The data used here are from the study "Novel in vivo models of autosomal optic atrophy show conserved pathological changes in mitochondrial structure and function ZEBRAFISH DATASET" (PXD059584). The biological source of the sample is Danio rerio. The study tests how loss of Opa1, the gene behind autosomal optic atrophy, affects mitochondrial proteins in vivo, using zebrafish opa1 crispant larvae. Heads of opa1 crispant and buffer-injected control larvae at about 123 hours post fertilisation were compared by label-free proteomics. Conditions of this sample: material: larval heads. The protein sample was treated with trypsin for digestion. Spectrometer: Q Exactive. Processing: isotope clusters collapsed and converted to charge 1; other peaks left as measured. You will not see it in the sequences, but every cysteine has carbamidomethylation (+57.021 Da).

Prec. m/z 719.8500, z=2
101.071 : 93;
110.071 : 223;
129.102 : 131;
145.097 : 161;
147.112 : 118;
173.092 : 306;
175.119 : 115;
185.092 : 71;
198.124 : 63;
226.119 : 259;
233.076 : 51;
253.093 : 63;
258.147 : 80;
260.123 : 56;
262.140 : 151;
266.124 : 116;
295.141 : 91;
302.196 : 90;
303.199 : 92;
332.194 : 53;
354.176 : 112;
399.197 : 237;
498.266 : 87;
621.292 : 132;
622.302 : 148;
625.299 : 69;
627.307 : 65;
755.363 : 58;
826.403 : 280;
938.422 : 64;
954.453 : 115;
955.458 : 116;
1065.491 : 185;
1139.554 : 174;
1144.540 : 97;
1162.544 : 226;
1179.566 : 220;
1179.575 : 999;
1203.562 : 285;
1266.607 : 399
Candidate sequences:
* TASPQQAQEVHDK | 99%
Modified residues: none
Chemical formula: C59H95N19O23
Calculated mass: 1437.6848 Da
Precursor error: +0.4 ppm
Intensity explained: 72%
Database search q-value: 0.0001
From protein: Triosephosphate isomerase B (tpi1b, Q90XG0)
Protein positions: 175-187
Organism: Danio rerio
Precursor neutral mass: 1437.685 Da
Residues the ladder does not order: T1-A2, P4-Q5
Ion assignments:
101.071 : 93 immonium Q;
110.071 : 223 immonium H;
129.102 : 131 y1-H2O;
145.097 : 161 a2;
147.112 : 118 y1;
173.092 : 306 b2;
175.119 : 115 ?;
185.092 : 71 int. SP;
198.124 : 63 int. PQ-CO;
226.119 : 259 int. PQ;
233.076 : 51 ?;
253.093 : 63 int. HD;
258.147 : 80 ?;
260.123 : 56 b3;
262.140 : 151 y2;
266.124 : 116 ?;
295.141 : 91 ?;
302.196 : 90 ?;
303.199 : 92 ?;
332.194 : 53 ?;
354.176 : 112 int. PQQ;
399.197 : 237 y3;
498.266 : 87 y4;
621.292 : 132 ?;
622.302 : 148 ?;
625.299 : 69 y11-NH3++;
627.307 : 65 y5;
755.363 : 58 y6;
826.403 : 280 y7;
938.422 : 64 ?;
954.453 : 115 y8;
955.458 : 116 y8 isotope;
1065.491 : 185 y9-NH3;
1139.554 : 174 ?;
1144.540 : 97 ?;
1162.544 : 226 y10-NH3;
1179.566 : 220 ?;
1179.575 : 999 y10;
1203.562 : 285 ?;
1266.607 : 399 y11